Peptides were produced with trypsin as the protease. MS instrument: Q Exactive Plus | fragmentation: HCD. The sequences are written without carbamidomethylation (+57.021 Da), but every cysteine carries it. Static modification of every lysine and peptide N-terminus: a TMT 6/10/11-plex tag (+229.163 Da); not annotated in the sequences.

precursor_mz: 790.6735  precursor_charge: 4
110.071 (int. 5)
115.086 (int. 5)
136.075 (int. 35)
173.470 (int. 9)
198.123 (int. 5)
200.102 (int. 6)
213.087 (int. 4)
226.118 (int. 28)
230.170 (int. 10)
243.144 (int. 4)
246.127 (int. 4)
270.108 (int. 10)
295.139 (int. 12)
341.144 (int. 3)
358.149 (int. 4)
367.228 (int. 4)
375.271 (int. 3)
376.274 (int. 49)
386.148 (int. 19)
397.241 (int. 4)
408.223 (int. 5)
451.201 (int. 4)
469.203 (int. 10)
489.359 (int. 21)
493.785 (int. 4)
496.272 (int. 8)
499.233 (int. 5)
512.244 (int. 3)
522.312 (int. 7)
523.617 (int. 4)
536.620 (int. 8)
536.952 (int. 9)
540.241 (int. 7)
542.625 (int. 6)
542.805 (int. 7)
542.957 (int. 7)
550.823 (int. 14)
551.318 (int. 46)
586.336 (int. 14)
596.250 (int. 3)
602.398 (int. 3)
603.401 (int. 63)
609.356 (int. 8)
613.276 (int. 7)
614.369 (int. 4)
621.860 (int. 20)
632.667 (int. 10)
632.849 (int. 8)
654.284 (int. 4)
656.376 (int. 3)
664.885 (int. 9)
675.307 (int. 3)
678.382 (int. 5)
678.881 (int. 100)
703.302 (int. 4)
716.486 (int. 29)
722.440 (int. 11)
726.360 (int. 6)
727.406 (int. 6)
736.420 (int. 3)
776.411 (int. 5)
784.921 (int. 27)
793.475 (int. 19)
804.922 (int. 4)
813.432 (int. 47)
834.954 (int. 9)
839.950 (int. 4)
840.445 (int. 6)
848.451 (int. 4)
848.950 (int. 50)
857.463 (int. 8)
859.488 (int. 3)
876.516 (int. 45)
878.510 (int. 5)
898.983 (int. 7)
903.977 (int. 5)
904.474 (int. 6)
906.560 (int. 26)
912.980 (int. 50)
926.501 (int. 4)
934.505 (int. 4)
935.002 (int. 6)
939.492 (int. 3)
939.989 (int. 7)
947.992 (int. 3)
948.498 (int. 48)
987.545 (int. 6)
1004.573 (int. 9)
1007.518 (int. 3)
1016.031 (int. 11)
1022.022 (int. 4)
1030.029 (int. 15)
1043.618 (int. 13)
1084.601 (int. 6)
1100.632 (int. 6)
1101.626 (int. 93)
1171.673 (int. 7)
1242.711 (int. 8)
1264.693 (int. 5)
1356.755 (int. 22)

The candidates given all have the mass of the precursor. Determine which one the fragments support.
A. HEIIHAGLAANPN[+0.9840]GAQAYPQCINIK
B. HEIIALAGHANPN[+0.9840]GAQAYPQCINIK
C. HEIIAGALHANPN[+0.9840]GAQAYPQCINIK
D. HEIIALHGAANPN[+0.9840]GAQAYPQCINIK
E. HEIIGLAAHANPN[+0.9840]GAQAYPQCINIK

D, HEIIALHGAANPN[+0.9840]GAQAYPQCINIK.

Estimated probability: 99%
Assignments:
  110.071 immonium H
  136.075 immonium Y
  198.123 int(PQ-CO)
  200.102 int(AQ)
  213.087 int(PN[+0.9840])
  226.118 int(PQ)
  230.170 tag ion
  270.108 int(PN[+0.9840]G)
  341.144 int(PN[+0.9840]GA)
  367.228 b1+
  376.274 y1+
  386.148 int(PQC)
  397.241 b5++
  469.203 int(PN[+0.9840]GAQ)
  489.359 y2+
  496.272 b2+
  499.233 int(PQCI)
  522.312 b7++
  523.617 b13+++
  540.241 int(PN[+0.9840]GAQA)
  542.625 b14+++
  542.805 y7-NH3++
  542.957 b14+++ iso1
  550.823 b8++
  551.318 y7++
  586.336 b9++
  603.401 y3+
  609.356 b3+
  613.276 int(PQCIN)
  621.860 b10++
  632.667 b17+++
  632.849 y8++
  678.881 b11++
  716.486 y4+
  722.440 b4+
  726.360 int(PQCINI)
  727.406 b12++
  776.411 b13-NH3++
  784.921 b13++
  793.475 b5+
  804.922 b14-NH3++
  813.432 b14++
  839.950 b15-H2O++
  840.445 b15-NH3++
  848.950 b15++
  859.488 y5-NH3+
  876.516 y5+
  903.977 b16-H2O++
  904.474 b16-NH3++
  906.560 b6+
  912.980 b16++
  939.492 b17-H2O++
  939.989 b17-NH3++
  948.498 b17++
  987.545 y6-NH3+
  1004.573 y6+
  1030.029 b18++
  1043.618 b7+
  1084.601 y7-NH3+
  1100.632 b8+
  1101.626 y7+
  1171.673 b9+
  1242.711 b10+
  1264.693 y8+
  1356.755 b11+